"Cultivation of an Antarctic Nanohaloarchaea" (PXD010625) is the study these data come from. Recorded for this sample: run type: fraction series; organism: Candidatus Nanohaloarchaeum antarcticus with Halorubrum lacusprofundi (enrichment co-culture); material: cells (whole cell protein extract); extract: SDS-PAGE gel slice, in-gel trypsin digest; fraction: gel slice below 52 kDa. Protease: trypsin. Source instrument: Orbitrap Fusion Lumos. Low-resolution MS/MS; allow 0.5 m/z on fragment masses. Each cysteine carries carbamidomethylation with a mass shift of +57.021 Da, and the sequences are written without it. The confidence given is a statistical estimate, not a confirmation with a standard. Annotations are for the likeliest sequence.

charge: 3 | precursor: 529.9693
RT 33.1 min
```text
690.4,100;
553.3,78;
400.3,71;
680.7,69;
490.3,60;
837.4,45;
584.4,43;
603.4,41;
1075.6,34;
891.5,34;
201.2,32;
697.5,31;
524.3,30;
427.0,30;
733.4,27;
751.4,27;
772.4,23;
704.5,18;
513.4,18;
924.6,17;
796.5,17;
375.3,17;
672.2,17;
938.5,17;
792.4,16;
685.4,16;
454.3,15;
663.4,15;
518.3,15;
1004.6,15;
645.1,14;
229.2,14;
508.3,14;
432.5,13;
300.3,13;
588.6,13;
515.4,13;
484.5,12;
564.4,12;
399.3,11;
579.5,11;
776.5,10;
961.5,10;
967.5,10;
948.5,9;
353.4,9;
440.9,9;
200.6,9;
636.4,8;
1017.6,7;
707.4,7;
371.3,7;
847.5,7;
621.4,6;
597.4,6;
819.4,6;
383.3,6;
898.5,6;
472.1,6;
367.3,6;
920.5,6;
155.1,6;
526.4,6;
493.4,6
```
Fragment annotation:
* 400.3 = y4
* 680.7 = y13 2+
* 584.4 = y6
* 1075.6 = b10
* 891.5 = b8
* 201.2 = a2
* 697.5 = y7
* 524.3 = prec-H2O 3+
* 513.4 = y5
* 924.6 = y9
* 796.5 = y8
* 792.4 = b7
* 1004.6 = b9
* 645.1 = y12 2+
* 229.2 = b2
* 300.3 = b3
* 588.6 = y11 2+
* 636.4 = a6 or y12-NH3 2+
* 707.4 = b14 2+
* 383.3 = y4-NH3
Proposed sequence: DLAINHQVLALPAGR - almost certain, 99%
Modified residues: none; Monoisotopic mass: 1586.8893 Da; Bonds covered: 10 of 14; Observed mass: 1586.886 Da